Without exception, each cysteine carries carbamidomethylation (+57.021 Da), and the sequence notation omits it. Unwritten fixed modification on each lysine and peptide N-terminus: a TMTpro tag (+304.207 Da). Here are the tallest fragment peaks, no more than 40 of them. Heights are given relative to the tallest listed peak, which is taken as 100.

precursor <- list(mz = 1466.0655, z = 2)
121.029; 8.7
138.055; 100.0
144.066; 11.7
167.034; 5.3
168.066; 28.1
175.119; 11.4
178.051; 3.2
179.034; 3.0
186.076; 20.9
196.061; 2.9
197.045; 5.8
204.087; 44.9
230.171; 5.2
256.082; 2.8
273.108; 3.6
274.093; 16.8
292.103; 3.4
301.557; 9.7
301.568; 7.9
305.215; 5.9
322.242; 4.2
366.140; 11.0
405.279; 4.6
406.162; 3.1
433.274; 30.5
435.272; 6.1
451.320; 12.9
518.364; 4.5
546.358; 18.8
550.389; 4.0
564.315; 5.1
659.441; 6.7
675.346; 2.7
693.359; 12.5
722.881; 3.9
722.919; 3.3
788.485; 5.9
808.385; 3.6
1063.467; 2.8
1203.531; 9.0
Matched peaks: {"y1 +R": 175.119, "y3 +FI": 435.272, "y4 +E": 564.315, "y5 +E": 693.359, "y6 +D": 808.385, "b1 +Q": 433.274, "b2 +I": 546.358, "b3 +I": 659.441, "b4 +E": 788.485, "y5-H2O": 675.346, "y9-H3PO4": 1063.467, "a1": 405.279, "a2": 518.364, "internal EEF": 406.162, "cleaved tag": 305.215}
Leading candidate: QIIEM(+15.99)S(+79.97)ADEDAS(+79.97)GS(+79.97)EDEEFIR, probability 0.85
PTMs: oxidation on M5, phosphorylation on S6, phosphorylation on S12 and phosphorylation on S14; Theoretical neutral mass: 2930.1180 Da; Mass error: -0.5 ppm; Bond coverage: 9 of 20; Protein: Protein piccolo (Pclo, Q9QYX7); Protein positions: 1494-1514; Protein's organism: Mus musculus; Stretches of unproven order: M5-E15, F19-I20

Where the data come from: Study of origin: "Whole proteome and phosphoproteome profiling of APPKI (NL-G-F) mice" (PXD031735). Sample origin: Mus musculus. Brains lysed, digested, labeled with 16 TMT tags and pooled; basic pH RP fractionation, 95% phosphopeptide enrichment and 5% whole proteome; nano-LC 2.5 h (proteome) or 4 h (phospho) gradient on Q Exactive HF. Recorded for this sample: material: brain. Proteins were proteolysed with trypsin. Instrument: Q Exactive HF (fragmentation by HCD).